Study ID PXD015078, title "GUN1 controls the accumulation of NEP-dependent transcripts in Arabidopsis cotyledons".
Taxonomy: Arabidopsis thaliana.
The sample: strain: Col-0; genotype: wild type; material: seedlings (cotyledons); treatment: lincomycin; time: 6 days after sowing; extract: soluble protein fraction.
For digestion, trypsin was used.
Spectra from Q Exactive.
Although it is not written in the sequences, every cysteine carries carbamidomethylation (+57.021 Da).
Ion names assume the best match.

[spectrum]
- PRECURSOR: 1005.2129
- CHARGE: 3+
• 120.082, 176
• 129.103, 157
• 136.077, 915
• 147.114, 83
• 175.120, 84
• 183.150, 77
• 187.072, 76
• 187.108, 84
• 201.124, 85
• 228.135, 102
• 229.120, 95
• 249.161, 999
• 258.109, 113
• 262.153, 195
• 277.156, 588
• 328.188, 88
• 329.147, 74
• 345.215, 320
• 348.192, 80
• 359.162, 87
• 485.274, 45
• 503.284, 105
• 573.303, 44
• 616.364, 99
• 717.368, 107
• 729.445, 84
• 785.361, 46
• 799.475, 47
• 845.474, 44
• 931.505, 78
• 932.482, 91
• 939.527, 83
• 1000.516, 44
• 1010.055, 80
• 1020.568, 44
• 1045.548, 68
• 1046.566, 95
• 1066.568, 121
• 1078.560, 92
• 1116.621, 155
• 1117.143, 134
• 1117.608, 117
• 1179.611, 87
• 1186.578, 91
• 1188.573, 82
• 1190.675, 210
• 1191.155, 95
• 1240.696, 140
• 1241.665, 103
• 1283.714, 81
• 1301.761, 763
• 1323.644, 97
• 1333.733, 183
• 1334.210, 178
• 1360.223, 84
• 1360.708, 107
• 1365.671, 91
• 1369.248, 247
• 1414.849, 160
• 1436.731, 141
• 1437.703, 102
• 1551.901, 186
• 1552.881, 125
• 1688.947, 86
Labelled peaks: 147.114 y(1) +K, 345.215 y(3) +PT, 503.284 y(5) +GT, 616.364 y(6) +L, 729.445 y(7) +L, 1020.568 y(9) +QY, 1301.761 y(12) +PAI, 1414.849 y(13) +I, 1551.901 y(14) +H, 1688.947 y(15) +H, 1116.621 y(20)^2, 1240.696 y(22)^2 +TF, 1333.733 y(24)^2 +GE, 1369.248 y(25)^2 +A, 277.156 b(2) +YL, 348.192 b(3) +A, 129.103 y(1)-18, 328.188 y(3)-17, 485.274 y(5)-18, 1283.714 y(12)-18, 1360.223 y(25)-18^2, 1360.708 y(25)-17^2, 249.161 a(2), 187.072 int GE, 201.124 int DL-28, 229.120 int DL, 258.109 int AGE, 573.303 int PAIQY, 120.082 Imm-F, 136.077 Imm-Y
Assignment: YLAGETFTLTDLHHIPAIQYLLGTPTK
Confidence: 99%
Modifications: none
Formula: C141H217N33O40
Share of listed intensity explained: 66%
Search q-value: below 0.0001
Precursor neutral mass: 3012.617 Da